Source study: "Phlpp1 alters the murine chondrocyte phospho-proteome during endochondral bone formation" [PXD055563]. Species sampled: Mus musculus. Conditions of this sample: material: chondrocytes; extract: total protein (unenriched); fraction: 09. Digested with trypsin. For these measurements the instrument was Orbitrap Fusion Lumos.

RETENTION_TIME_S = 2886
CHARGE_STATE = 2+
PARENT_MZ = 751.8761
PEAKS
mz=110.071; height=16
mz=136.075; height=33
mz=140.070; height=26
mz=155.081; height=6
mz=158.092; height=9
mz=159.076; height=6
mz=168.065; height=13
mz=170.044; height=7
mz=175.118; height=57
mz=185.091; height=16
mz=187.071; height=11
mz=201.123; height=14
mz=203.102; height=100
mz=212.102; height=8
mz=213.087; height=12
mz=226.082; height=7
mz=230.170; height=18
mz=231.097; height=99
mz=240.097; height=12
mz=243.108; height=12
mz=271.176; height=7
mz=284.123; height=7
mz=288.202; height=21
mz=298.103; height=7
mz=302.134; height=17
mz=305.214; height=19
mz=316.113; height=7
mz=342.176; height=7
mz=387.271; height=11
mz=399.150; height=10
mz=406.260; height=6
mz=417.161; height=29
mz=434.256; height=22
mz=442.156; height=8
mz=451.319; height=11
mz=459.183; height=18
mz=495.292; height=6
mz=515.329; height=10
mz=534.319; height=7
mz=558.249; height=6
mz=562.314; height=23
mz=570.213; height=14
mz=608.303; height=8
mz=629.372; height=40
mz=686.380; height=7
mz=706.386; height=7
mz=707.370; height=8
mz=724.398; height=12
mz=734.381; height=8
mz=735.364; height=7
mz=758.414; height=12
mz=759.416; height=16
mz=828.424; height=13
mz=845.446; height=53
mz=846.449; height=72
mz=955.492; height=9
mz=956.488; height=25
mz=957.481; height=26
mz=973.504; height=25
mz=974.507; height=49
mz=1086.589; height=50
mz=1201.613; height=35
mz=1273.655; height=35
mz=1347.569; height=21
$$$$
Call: TEADLQSENQVLR 99%
Molecular formula: C61H103N19O25
Bond coverage: 11 of 12
Stretches of unproven order: T1-E2
Assignments: {"203.102": "a2", "231.097": "b2", "175.118": "y1", "845.446": "y7", "1086.589": "y9", "629.372": "y5", "1201.613": "y10", "417.161": "b4", "973.504": "y8", "288.202": "y2", "459.183": "internal QSEN", "302.134": "b3", "828.424": "y7-NH3", "758.414": "y6", "243.108": "internal NQ", "213.087": "b2-H2O", "387.271": "y3", "187.071": "internal AD", "515.329": "y4", "399.150": "b4-H2O", "158.092": "y1-NH3", "955.492": "y8-H2O", "298.103": "internal EAD-H2O", "316.113": "internal EAD", "284.123": "b3-H2O", "271.176": "y2-NH3", "342.176": "internal NQV", "159.076": "internal AD-CO"}